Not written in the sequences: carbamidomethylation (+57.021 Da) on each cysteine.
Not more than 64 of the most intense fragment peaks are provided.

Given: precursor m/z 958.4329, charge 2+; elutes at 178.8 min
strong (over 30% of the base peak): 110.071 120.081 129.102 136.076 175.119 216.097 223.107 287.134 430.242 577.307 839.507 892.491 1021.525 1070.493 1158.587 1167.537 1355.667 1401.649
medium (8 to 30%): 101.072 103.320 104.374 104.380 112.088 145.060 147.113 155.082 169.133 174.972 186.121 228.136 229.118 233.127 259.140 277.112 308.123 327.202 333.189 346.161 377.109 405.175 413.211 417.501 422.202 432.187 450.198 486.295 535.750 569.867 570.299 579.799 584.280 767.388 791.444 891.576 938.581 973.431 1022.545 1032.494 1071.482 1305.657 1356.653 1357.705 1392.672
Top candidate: DGM[+15.9949]GFSFHETTIFPGTR (prob. 99%)
Chemical formula: C85H122N22O27S
Theoretical neutral mass: 1914.8570 Da
Mass error: -3.0 ppm
Bond coverage: 11 of 16
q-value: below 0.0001
From protein: L-ectoine synthase (ectC, Q7WHI9)
Species: Bordetella bronchiseptica
Ion assignments:
175.12 → y1 +R
333.19 → y3 +GT
430.24 → y4 +P
577.31 → y5 +F
791.44 → y7 +TI
892.49 → y8 +T
1021.53 → y9 +E
1158.59 → y10 +H
579.80 → y10++
1305.66 → y11 +F
1392.67 → y12 +S
377.11 → b4
259.14 → y2-NH3
413.21 → y4-NH3
145.06 → a2
110.07 → Imm-H
112.09 → Imm-R-NH3
120.08 → Imm-F

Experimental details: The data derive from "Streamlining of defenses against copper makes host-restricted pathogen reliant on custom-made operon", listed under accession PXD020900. The sample material stems from Bordetella bronchiseptica. The sample: material: cells; medium: Stainer-Scholte medium. enzyme=trypsin. Spectra from Q Exactive.